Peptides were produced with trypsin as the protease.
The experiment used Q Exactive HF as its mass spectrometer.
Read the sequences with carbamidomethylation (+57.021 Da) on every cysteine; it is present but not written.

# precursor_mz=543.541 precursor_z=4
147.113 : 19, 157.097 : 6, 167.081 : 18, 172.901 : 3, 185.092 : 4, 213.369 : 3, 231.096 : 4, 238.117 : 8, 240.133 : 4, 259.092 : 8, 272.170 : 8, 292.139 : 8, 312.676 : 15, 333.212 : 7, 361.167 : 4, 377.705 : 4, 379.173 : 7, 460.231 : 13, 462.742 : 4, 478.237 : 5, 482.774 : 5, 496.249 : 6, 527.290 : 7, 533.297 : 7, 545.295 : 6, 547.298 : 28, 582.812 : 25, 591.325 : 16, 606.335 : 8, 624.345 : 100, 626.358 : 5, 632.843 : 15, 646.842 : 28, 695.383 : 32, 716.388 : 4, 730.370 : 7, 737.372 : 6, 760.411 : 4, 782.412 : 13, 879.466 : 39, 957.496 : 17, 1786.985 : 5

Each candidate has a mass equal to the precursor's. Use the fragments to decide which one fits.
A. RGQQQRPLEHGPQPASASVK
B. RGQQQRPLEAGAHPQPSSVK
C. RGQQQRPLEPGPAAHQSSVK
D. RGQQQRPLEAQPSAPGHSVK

Candidate D, RGQQQRPLEAQPSAPGHSVK. Per candidate, the matched b and y ions number 5 for A, 8 for B, 7 for C and 13 for D.

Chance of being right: 0.99
Peaks accounted for:
y1	147.11
y3	333.21
y5	527.29
y6	624.35
y6++	312.68
y7	695.38
y8	782.41
y9	879.47
b6++	377.71
b8++	482.77
b9++	547.30
b10++	582.81
b11++	646.84
y6-H2O	606.34
b6-NH3	737.37
b13-NH3++	730.37
int PS-CO	157.10
int PS-H2O	167.08
int PS	185.09
int PGH	292.14
int PGHS	379.17
int PGHSV	478.24